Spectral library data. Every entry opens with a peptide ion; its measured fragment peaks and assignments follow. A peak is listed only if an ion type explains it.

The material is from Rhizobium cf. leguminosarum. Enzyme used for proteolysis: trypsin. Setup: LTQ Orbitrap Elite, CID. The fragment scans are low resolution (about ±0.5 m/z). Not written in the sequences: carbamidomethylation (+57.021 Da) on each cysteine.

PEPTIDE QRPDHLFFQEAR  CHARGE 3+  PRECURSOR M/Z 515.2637
(650.13 100%) (y5+)
(797.26 84%) (y6+)
(374.00 75%) (b6++)
(634.18 70%) (b5+)
(480.12 67%) (b4-NH3+)
(447.59 50%) (b7++)
(497.08 50%) (b4+)
(503.23 44%) (y4+)
(317.43 44%) (b5++)
(798.22 35%) (y6+ M+1)
(245.91 28%) (y2+)
(651.12 26%) (y5+ M+1)
(616.13 19%) (b5-H2O+)
(174.90 16%) (y1+)
(635.05 15%) (b5+ M+1)
(364.99 13%) (b3-NH3+ or b6-H2O++)
(747.22 10%) (b6+)
(455.60 9%) (y7++)
(524.11 9%) (y8++)
(284.99 9%) (b2+)
(910.28 8%) (y7+)
(481.03 7%) (b4-NH3+ M+1)
(399.02 7%) (y6++)
Probability correct: 99%

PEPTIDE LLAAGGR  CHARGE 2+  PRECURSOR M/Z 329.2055
(431.03 100%) (y5+)
(227.00 52%) (b2+)
(198.98 26%) (a2+)
(319.98 10%) (parent-H2O++)
(431.95 9%) (y5+ M+1)
(360.01 8%) (y4+)
(298.00 8%) (b3+)
(288.99 6%) (y3+)
(369.04 5%) (b4+)
(544.17 3%) (y6+)
Probability correct: 95%

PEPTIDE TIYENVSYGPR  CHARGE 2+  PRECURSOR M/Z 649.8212
(1084.39 100%) (y9+)
(542.65 90%) (y9++)
(579.19 59%) (y5+)
(1085.38 46%) (y9+ M+1)
(792.21 38%) (y7+)
(329.01 36%) (y3+)
(492.15 26%) (y4+)
(921.35 24%) (y8+)
(640.68 20%) (parent-H2O++)
(720.22 19%) (b6+)
(703.19 18%) (b6-NH3+)
(952.30 15%) (b8-H2O+)
(214.93 14%) (b2+)
(702.27 13%) (b6-H2O+)
(678.28 12%) (y6+)
(970.29 11%) (b8+)
(580.06 8%) (y5+ M+1)
(378.00 7%) (b3+)
(272.02 7%) (y2+)
(621.22 7%) (b5+)
(807.23 6%) (b7+)
(507.05 6%) (b4+)
(604.11 6%) (b5-NH3+)
(793.17 6%) (y7+ M+1)
(971.21 5%) (b8+ M+1)
Probability correct: 99%

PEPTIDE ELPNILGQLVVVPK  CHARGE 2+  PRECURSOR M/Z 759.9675
(638.83 100%) (y12++)
(952.60 26%) (y9+)
(839.43 22%) (y8+)
(1176.57 20%) (b11+)
(1275.64 17%) (b12+)
(343.02 12%) (y3+)
(243.87 11%) (y2+)
(442.04 9%) (y4+)
(662.25 8%) (b6-H2O+)
(549.16 6%) (b5-H2O+)
(1158.55 6%) (b11-H2O+)
(978.50 5%) (b9+)
(567.15 5%) (b5+)
(1077.57 5%) (b10+)
(1257.70 5%) (b12-H2O+)
(652.21 5%) (a6+)
(1059.58 5%) (b10-H2O+)
(436.01 4%) (b4-H2O+)
(654.36 4%) (y6+)
Probability correct: 99%

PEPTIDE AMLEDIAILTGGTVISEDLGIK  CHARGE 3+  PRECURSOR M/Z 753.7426
(684.27 100%) (b14-H2O++)
(874.35 96%) (y8+)
(761.27 95%) (y7+)
(972.94 66%) (y19++)
(973.37 64%) (y9+)
(857.34 53%) (b8+)
(674.20 53%) (y6+)
(1057.27 36%) (b21++)
(908.31 35%) (y18++)
(850.76 29%) (y17++)
(858.28 25%) (b8+ M+1)
(794.32 25%) (y16++)
Probability correct: 99%